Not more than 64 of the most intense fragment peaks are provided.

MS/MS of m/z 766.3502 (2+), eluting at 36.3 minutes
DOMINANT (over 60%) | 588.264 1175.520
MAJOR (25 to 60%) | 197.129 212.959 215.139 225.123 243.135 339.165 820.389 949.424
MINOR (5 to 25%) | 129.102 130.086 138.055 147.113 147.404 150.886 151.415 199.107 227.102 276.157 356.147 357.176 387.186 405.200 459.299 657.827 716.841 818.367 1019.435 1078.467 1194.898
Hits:
1. ELNPEEGQMVEEK [99%]
Mods: none | Calculated mass: 1530.6872 Da | Precursor error: -0.9 ppm | Share of listed intensity explained: 73% | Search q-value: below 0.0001 | Source protein: Microtubule actin crosslinking factor 1 (MACF1, A0AAA9T0L5) | Location: 5955-5967 | Observed mass: 1530.686 Da | Order not fixed by the main ion series: E1-L2, G7-V10
Peak assignments:
ion	m/z
y1	147.113
y2	276.157
y3	405.200
y7	820.389
y8	949.424
y9	1078.467
y10	1175.520
y10++	588.264
b2	243.135
b3	357.176
y1-H2O	129.102
y1-NH3	130.086
y3-H2O	387.186
b2-H2O	225.123
b3-H2O	339.165
a2	215.139
internal PE-CO	199.107
internal PE	227.102
internal PEE	356.147

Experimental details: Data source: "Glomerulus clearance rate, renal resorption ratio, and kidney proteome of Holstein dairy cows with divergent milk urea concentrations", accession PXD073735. The specimen is from Bos taurus. Conditions of this sample: strain: German Holstein; material: kidney cortex and medulla; medium: total mixed ration, 15% crude protein. Protein cleavage by trypsin. The experiment used Q Exactive HF as its mass spectrometer.